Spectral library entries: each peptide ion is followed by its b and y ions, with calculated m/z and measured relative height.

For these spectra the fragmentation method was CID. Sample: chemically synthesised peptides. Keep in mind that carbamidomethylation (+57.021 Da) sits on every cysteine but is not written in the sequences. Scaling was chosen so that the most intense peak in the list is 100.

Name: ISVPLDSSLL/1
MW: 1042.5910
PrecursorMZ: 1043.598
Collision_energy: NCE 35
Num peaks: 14
300.192 1 b3
332.218 1 y3
397.245 1 b4
419.250 1 y4
510.329 1 b5
534.277 2 y5
625.356 7 b6
647.361 1 y6
712.388 2 b7
744.414 100 y7
799.420 9 b8
843.482 13 y8
912.504 22 b9
930.514 2 y9

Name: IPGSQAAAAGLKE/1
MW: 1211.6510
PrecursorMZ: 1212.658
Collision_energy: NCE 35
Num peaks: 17
446.261 3 y4
483.256 2 b5
517.298 5 y5
554.293 4 b6
588.335 13 y6
625.330 7 b7
659.372 14 y7
696.367 16 b8
730.409 10 y8
767.405 25 b9
824.426 38 b10
858.468 3 y9
937.510 75 b11
945.500 10 y10
1002.521 100 y11
1065.605 54 b12
1099.574 37 y12

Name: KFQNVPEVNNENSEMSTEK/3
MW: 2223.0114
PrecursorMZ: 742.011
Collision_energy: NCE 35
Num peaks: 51
276.155 2 y2
276.171 2 b2
298.141 1 y5^2+
309.174 1 b5^2+
377.203 4 y3
404.229 2 b3
406.179 1 y7^2+
422.222 1 b7^2+
463.200 3 y8^2+
464.235 12 y4
471.756 3 b8^2+
518.272 2 b4
527.721 1 y9^2+
528.777 3 b9^2+
584.743 5 y10^2+
585.799 9 b10^2+
595.276 11 y5
617.341 67 b5
641.764 20 y11^2+
650.320 17 b11^2+
691.299 7 y12^2+
707.341 10 b12^2+
714.393 5 b6
724.318 42 y6
750.857 1 b13^2+
755.820 1 y13^2+
804.346 100 y14^2+
811.350 16 y7
815.379 7 b14^2+
843.436 14 b7
853.880 2 y15^2+
880.899 10 b15^2+
910.902 2 y16^2+
924.415 4 b16^2+
925.393 38 y8
942.504 15 b8
974.931 3 y17^2+
974.939 3 b17^2+
1039.460 8 b18^2+
1048.465 1 y18^2+
1054.436 9 y9
1056.547 8 b9
1168.479 6 y10
1170.590 3 b10
1282.522 5 y11
1299.633 1 b11
1381.590 1 y12
1413.676 1 b12
1500.708 1 b13
1510.633 1 y13
1820.797 1 y16